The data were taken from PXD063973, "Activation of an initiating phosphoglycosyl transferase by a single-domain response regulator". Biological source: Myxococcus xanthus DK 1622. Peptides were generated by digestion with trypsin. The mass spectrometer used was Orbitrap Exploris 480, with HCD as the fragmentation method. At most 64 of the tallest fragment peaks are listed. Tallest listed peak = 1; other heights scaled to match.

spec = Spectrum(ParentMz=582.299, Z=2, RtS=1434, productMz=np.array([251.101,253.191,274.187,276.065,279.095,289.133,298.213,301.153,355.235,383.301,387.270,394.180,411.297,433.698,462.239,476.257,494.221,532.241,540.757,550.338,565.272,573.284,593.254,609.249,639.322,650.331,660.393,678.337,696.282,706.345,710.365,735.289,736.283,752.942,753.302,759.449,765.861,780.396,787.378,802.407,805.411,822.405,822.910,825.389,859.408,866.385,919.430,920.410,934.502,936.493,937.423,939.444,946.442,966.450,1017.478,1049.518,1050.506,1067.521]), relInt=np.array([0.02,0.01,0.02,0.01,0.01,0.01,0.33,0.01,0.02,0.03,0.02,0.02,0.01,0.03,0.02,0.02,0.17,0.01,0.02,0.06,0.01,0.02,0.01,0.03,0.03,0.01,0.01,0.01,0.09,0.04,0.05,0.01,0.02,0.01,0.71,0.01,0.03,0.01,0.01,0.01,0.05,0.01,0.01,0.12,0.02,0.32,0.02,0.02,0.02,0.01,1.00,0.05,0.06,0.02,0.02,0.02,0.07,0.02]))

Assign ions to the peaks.
y4 at 494.221, y5 at 609.249, y6 at 696.282, y7 at 753.302, y8 at 866.385, y8++ at 433.698, y9 at 937.423, y10 at 1050.506, b3 at 298.213, b4 at 411.297, y2-NH3 at 289.133, y7-H2O at 735.289, a4 at 383.301, int. IAIG at 355.235

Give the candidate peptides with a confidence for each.
IIAIGSDGMMR 0.99
Apparently also in the isolation window: VLGKDYELNC(cam)YLVR [z=3] - y2 at 274.187, y3 at 387.270, y4 at 550.338, y5 at 710.365, b7 at 805.411